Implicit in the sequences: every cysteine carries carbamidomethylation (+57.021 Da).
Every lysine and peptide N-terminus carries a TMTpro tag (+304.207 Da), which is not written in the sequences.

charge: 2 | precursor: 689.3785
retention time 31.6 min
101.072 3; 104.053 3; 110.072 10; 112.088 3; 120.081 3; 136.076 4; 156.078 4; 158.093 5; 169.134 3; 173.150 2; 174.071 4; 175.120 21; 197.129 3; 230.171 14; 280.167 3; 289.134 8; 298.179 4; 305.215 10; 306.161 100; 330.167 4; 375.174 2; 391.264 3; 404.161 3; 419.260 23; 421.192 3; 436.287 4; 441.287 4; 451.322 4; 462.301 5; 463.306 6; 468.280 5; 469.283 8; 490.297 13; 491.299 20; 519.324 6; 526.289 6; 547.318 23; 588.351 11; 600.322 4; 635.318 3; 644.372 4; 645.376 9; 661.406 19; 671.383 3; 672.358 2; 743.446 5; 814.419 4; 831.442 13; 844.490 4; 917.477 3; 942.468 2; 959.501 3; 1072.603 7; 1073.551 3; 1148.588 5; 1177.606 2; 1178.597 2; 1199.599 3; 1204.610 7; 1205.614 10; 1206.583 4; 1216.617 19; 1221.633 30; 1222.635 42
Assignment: NQPVTLDMR [0.99]
PTMs: only the fixed ones; Chemical formula: C52[13C]7H101N15[15N]2O18S; Theoretical neutral mass: 1376.7407 Da; Share of listed intensity explained: 49%
Matched peaks: 101.072 -> imm(Q), 104.053 -> imm(M), 112.088 -> imm(R-NH3), 158.093 -> y1-NH3, 169.134 -> internal PV-CO, 175.120 -> y1, 197.129 -> internal PV, 280.167 -> internal PVT-H2O, 289.134 -> y2-NH3, 298.179 -> internal PVT, 305.215 -> cleaved tag, 306.161 -> y2, 330.167 -> internal TLD, 391.264 -> a1, 404.161 -> y3-NH3, 419.260 -> b1, 421.192 -> y3, 519.324 -> a2, 526.289 -> internal PVTLD, 547.318 -> b2, 635.318 -> y5, 644.372 -> b3, 743.446 -> b4, 814.419 -> y7-NH3, 831.442 -> y7, 844.490 -> b5, 942.468 -> y8-NH3, 959.501 -> y8, 1072.603 -> b7

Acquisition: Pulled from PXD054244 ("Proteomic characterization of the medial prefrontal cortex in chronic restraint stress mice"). Sample source (organism): Mus musculus. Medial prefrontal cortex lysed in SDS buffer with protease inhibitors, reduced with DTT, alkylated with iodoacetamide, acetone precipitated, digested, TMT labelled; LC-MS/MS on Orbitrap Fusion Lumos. Sample conditions: material: medial prefrontal cortex. The sample was digested using trypsin. For these measurements the instrument was Orbitrap Fusion Lumos.